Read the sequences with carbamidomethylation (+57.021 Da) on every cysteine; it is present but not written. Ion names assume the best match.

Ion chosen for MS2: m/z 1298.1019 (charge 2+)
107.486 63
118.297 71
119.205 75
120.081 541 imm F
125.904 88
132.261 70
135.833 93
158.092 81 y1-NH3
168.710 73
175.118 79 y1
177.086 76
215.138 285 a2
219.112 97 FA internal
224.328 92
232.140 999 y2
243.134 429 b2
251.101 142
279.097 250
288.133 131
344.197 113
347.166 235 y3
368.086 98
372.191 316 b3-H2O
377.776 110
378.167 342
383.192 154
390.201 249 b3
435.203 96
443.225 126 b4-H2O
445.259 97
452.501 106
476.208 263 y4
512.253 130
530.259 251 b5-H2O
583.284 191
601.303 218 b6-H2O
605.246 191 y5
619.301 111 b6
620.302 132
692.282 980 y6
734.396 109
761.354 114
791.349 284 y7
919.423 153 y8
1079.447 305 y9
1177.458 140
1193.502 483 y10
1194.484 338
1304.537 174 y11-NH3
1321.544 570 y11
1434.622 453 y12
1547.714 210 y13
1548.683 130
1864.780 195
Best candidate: ELFASALSNDLLQNCQVSEEDGR 99%
Modified residues: only the fixed ones
Calculated mass: 2594.1919 Da
Error: -1.0 ppm
Explained intensity: 68%
Backbone bonds with an ion: 16 of 22

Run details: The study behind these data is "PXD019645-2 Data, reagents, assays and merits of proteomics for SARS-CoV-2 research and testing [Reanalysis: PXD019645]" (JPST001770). Digestion: trypsin. The mass spectrometer was Orbitrap Fusion Lumos.